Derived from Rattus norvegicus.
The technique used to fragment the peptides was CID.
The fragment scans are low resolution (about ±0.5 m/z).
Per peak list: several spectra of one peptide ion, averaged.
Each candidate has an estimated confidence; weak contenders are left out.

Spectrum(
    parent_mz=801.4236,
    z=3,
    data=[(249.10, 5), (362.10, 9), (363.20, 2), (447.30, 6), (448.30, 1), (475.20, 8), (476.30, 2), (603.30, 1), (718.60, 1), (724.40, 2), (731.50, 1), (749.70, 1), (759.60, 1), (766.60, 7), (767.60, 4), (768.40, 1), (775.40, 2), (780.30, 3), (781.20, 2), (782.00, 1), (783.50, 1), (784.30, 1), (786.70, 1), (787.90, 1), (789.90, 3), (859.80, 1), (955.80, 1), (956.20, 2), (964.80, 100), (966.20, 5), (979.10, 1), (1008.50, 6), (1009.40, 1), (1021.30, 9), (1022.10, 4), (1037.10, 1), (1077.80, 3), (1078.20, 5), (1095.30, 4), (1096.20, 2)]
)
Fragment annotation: y18^2 1021.30, y19^2 +I 1077.80, b2 +Q(-17.03)H 249.10, b3 +I 362.10, b4 +I 475.20, a4 447.30, y17^2 or b17^2 964.80, b3+i 363.20, b4+i 476.30
Hits:
  Q(-17.03)HIIPLENVTIDSIKDEGELR | 0.90
Modified residues: cyclisation to pyroglutamate on Q1
Chemical formula: C105H172N28O36
Explained intensity: 67%
Order not shown by the fragments: Q1-H2, P5-R21